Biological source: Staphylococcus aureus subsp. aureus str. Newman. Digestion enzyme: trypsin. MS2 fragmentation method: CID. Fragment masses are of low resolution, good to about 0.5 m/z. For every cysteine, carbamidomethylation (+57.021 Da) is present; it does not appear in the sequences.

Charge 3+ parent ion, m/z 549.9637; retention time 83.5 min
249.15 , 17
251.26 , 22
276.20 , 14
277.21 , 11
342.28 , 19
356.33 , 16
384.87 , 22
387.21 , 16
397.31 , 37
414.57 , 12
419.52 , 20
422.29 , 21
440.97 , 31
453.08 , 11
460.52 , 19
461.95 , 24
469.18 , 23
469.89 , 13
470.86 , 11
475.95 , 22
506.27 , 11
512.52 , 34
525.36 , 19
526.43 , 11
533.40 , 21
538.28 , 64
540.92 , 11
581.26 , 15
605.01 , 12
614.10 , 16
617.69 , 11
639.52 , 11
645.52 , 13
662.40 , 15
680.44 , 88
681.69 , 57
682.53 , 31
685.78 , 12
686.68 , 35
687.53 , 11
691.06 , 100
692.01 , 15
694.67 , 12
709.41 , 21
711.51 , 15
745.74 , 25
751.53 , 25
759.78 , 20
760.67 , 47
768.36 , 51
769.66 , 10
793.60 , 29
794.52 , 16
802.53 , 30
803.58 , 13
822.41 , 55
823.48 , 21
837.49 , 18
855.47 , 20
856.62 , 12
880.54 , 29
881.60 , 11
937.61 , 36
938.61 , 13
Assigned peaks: y3 +FKK 422.29, y5 +EE 680.44, y6 +L 793.60, y7 +S 880.54, y7++ 440.97, y8 +G 937.61, y11++ +EQW 691.06, b4 525.36, b5 +W 711.51, b5++ 356.33, b6 +G 768.36, b6++ 384.87, b7 +S 855.47, b10++ +LEE 614.10, b12++ +FK 751.53, y4-H2O 533.40, y5-H2O 662.40, b2-NH3 251.26, b7-H2O 837.49, b8-H2O++ 475.95, b10-H2O++ 605.01, b3 or y6++ 397.31, y6 M+1 794.52, b7 M+1 856.62, y7 M+1 881.60, y8 M+1 938.61
Match: (+26.02)-IKEQWGSLEEFKK
Certainty: 0.90
Next best: n/a
Calculated mass: 1646.8668 Da
Precursor error: +1.5 ppm
Share of listed intensity explained: 47%
Backbone bonds with an ion: 8 of 12
Protein match: Superoxide dismutase [Mn/Fe] 1 (sodA, P0A0J1)
Position in protein: 102-114
Taxon: Staphylococcus aureus
Observed mass: 1646.869 Da